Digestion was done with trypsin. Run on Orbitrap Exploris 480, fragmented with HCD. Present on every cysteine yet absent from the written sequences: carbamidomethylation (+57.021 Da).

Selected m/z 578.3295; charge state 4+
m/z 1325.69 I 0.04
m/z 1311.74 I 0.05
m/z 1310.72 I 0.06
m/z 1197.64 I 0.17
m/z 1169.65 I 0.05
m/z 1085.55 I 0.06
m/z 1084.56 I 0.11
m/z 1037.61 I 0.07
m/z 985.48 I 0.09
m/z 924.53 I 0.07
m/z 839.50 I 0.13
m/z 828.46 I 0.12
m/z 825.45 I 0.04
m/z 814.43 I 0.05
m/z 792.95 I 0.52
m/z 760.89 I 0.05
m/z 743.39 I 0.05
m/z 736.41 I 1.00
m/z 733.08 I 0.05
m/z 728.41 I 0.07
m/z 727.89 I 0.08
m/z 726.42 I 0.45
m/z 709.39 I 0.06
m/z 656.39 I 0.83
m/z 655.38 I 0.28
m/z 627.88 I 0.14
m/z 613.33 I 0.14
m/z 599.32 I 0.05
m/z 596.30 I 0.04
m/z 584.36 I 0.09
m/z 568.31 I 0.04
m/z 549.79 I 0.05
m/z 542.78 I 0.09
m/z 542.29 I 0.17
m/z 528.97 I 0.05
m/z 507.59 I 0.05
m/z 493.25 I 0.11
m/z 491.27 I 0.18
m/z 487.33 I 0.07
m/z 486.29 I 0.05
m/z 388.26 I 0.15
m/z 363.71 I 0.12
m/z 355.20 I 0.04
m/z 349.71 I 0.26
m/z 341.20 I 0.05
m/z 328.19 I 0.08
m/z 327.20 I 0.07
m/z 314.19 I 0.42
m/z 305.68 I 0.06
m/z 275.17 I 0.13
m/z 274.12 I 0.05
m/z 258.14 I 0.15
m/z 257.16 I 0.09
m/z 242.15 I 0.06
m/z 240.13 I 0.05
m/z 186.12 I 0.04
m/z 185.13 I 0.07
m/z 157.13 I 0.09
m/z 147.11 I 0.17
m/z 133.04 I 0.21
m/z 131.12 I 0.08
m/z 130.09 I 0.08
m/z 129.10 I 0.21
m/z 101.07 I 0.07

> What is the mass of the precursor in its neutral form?
Using (m/z − 1.00728) × 4, the mass is 2309.289 Da.

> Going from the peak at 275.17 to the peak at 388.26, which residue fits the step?
Gap of 113.09 observed, consistent with residue mass 113.08 for leucine or isoleucine (L/I).

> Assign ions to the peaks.
y_1 147.11, y_2 275.17, y_3 388.26, y_4 487.33, y_10²⁺ 584.36, y_11²⁺ 627.88, y_12²⁺ 656.39, y_13²⁺ 736.41, y_13³⁺ 491.27, y_14²⁺ 792.95, y_14³⁺ 528.97, y_15²⁺ 828.46, y_20³⁺ 733.08, b_5 542.29, b_6 655.38, b_6²⁺ 328.19, b_7 726.42, b_7²⁺ 363.71, b_8 839.50, y_1-H2O 129.10, y_1-NH3 130.09, y_2-H2O 257.16, y_2-NH3 258.14, y_13-NH3²⁺ 727.89, b_7-NH3 709.39, b_7-NH3²⁺ 355.20, IA-CO internal 157.13, IA internal 185.13, GK internal 186.12, LQ internal 242.15, LC internal 274.12, Imm-Q 101.07, Imm-C(cam) 133.04

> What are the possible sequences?
LGKENIALCGSSNRPIIVLQK
Probability: 99%
Runners-up: -

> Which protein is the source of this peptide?
Heat-inducible protein (BILFYP9_04688, A0A6N2XEW0, Bacteroides intestinalis), residues 122 to 142 (not unique: other genes encoding it, 6).

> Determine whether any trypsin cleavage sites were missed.
Missed cleavages: 1; C-terminal to K3.

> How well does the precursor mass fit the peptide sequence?
m/z calculated: 578.3295. Resulting error: 0.0 ppm.